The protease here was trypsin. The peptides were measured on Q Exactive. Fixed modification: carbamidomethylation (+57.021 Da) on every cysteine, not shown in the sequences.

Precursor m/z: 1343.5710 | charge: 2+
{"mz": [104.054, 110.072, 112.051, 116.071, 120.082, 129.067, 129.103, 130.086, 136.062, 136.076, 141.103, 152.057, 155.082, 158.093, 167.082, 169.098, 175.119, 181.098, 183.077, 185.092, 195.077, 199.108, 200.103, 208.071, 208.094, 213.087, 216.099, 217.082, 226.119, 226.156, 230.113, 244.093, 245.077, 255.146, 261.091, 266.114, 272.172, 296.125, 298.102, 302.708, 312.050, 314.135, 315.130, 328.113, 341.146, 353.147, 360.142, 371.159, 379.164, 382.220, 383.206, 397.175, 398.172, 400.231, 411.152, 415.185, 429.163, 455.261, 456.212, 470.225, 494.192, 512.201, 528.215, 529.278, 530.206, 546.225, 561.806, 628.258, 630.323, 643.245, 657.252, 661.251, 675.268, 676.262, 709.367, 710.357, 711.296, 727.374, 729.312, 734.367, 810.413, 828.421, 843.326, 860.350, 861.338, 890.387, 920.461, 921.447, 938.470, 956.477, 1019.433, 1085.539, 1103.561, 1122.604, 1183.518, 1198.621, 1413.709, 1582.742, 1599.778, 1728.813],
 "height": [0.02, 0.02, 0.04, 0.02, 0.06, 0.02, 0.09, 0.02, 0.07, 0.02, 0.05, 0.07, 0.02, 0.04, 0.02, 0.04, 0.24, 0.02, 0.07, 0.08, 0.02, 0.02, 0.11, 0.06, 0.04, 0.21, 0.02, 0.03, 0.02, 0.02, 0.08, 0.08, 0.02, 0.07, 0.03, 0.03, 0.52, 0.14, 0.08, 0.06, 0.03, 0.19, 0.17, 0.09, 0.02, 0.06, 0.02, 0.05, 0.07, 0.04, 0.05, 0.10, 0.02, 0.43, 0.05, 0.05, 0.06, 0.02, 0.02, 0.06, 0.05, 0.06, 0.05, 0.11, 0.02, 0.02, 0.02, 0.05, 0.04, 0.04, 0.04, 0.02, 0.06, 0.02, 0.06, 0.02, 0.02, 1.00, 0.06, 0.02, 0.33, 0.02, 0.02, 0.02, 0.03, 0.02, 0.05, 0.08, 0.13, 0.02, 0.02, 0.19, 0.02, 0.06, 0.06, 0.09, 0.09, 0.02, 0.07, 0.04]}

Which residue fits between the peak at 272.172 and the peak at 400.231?
Spacing 128.059 -> glutamine (Q), residue mass 128.059.

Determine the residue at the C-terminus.
R, arginine.

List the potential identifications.
AQDPDTTMEGESQLFQT(ph)PTEQPR
Match probability: 0.99
Next best: none

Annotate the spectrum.
  727.374 y6+
  272.172 y2+
  400.231 y3+
  810.413 y7-H3PO4+
  175.119 y1+
  213.087 DP internal
  314.135 PDT internal
  1085.539 y9-H3PO4+
  315.130 b3+
  296.125 PDT-H2O internal
  938.470 y8-H3PO4+
  200.103 b2+
  529.278 y4+
  328.113 DPD internal
  1413.709 y12-H3PO4+
  1198.621 y10-H3PO4+
  185.092 DP-CO internal
  298.102 b3-NH3+
  244.093 QD internal
  255.146 y2-NH3+
  1599.778 y14-H3PO4+
  183.077 b2-NH3+
  709.367 y6-H2O+
  729.312 b7+
  120.082 immonium F
  675.268 PDTTME internal
  429.163 DPDT internal
  1183.518 y9+
  383.206 y3-NH3+
  415.185 PDTT internal
  628.258 b6+
  630.323 y5+
  382.220 y3-H2O+
  1728.813 y15-H3PO4+
  158.093 y1-NH3+
  217.082 DT internal
  261.091 ME internal
  456.212 PTEQ internal
  226.119 QP internal
  216.099 SQ internal
  711.296 b7-H2O+
  843.326 b8-NH3+
  104.054 immonium M
  860.350 b8+
  199.108 PT internal
  546.225 PDTTM internal
  341.146 QDP internal
  181.098 PT-H2O internal

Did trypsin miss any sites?
No site was missed.

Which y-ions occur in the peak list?
y1, y2, y3, y4, y5, y6 and y9.